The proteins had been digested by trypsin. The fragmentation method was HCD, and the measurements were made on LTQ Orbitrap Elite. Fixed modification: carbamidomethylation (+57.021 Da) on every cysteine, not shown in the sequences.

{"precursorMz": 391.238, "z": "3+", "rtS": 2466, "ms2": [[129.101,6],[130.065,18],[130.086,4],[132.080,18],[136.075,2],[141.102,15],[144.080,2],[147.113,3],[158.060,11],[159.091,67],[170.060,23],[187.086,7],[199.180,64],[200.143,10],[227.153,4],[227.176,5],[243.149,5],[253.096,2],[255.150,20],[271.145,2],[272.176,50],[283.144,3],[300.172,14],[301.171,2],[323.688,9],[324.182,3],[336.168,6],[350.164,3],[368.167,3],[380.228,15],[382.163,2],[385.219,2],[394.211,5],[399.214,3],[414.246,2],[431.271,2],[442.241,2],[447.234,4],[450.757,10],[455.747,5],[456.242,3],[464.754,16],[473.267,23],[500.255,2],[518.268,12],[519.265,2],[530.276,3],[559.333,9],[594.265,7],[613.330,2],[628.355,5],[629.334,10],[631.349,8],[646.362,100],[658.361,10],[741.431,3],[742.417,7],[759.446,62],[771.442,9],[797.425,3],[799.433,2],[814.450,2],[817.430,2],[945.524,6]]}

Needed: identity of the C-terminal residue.
Lysine, K.

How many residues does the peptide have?
Peptide length = 9 residues.

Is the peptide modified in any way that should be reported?
No, nothing to report.

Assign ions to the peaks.
147.113: y(1)+ +K, 431.271: y(3)+ +RQ, 559.333: y(4)+ +Q, 646.362: y(5)+ +S, 323.688: y(5)++, 759.446: y(6)+ +L, 380.228: y(6)++, 945.524: y(7)+ +W, 473.267: y(7)++, 227.176: b(2)+ +LI, 741.431: b(6)+, 129.101: y(1)-H2O+, 130.086: y(1)-NH3+, 414.246: y(3)-NH3+, 628.355: y(5)-H2O+, 629.334: y(5)-NH3+, 742.417: y(6)-NH3+, 464.754: y(7)-NH3++, 199.180: a(2)+, 272.176: int(IW-CO), 300.172: int(IW), 500.255: int(SQRQ), 159.091: immonium W

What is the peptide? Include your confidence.
1) LIWLSQRQK (prob. 99%)